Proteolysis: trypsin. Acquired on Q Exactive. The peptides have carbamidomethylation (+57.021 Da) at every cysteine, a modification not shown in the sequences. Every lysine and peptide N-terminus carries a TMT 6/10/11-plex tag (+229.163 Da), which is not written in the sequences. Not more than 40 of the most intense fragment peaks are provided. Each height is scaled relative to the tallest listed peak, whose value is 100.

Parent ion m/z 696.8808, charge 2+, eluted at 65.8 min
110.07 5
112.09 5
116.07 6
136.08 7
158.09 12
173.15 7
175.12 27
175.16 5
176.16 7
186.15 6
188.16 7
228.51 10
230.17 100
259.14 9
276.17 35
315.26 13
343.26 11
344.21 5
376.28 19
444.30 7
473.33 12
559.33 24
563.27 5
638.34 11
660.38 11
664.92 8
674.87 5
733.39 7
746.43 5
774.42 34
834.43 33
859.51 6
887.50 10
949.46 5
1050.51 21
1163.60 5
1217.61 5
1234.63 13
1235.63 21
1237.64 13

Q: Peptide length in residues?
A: 10 residues in total.

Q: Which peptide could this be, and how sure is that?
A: ITDTNITETR (near certain, 99%)

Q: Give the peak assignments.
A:
y1+	175.12
y2+	276.17
y6+	733.39
y7+	834.43
y8+	949.46
y9+	1050.51
b1+	343.26
b2+	444.30
b3+	559.33
b4+	660.38
b5+	774.42
b6+	887.50
y1-NH3+	158.09
y2-NH3+	259.14
a1+	315.26
a5+	746.43
a6+	859.51
immonium R-NH3	112.09
cleaved tag	230.17

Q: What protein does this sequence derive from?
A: ABC1 family protein YPL109C, mitochondrial (YPL109C, Q02981), residues 147 to 156.

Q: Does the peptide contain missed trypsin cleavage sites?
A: The peptide contains none.